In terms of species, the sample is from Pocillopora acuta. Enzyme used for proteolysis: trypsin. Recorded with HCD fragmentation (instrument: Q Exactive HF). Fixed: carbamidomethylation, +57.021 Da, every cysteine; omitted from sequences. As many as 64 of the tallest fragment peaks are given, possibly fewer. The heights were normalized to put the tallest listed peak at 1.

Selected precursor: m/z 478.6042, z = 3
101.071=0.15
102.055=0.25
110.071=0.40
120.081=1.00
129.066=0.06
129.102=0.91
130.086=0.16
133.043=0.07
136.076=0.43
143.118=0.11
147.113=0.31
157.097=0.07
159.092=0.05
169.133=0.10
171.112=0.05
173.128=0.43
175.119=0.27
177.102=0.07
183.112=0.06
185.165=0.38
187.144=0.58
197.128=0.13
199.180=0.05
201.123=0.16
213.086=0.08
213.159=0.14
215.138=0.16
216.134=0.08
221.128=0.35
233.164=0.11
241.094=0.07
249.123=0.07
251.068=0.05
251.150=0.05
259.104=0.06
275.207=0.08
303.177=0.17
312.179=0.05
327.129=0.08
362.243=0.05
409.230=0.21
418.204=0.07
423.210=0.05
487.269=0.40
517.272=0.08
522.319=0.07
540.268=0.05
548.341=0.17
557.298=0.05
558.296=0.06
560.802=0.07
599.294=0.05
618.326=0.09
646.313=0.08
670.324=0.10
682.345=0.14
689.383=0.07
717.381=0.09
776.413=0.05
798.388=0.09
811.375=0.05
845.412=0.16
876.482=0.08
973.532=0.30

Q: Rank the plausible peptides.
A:
1. VLTFPDNVSVSKK	0.99

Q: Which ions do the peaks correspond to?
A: y1 (147.113) | y2 (275.207) | y3 (362.243) | y5 (548.341) | y8 (876.482) | y9 (973.532) | y9++ (487.269) | y10++ (560.802) | b2 (213.159) | y1-H2O (129.102) | y1-NH3 (130.086) | a2 (185.165) | internal PDN (327.129) | F immonium (120.081)

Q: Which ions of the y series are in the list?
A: y1, y2, y3, y5, y8, y9 and y10.